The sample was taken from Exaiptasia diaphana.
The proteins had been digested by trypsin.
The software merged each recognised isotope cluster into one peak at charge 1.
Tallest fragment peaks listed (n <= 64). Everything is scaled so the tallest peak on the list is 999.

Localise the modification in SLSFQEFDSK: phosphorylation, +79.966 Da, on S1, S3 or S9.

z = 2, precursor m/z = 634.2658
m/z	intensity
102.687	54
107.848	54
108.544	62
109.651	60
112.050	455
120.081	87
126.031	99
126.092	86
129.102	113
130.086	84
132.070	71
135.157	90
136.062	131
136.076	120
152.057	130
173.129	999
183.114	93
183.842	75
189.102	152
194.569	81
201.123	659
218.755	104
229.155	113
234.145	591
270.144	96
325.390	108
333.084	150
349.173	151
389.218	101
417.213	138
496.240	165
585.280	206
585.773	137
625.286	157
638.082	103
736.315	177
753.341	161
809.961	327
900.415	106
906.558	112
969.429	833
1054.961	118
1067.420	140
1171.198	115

Fits S3, not S1: b2 at 201.123 and y8 at 1067.420. The signal assigned to y2 at 234.145, y4 at 496.240 and y6 at 753.341 is compatible with S3 and not with S9. Site: S3. Peptide: SLS[Phospho]FQEFDSK.

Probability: 99%
Explained peaks:
120.081 immonium F
129.102 y1-H2O
130.086 y1-NH3
173.129 a2
183.114 b2-H2O
201.123 b2
234.145 y2
270.144 b3-H3PO4
349.173 y3
417.213 b4-H3PO4
496.240 y4
585.280 p-H3PO4++
625.286 y5
736.315 y6-NH3
753.341 y6
900.415 y7
969.429 y8-H3PO4
1067.420 y8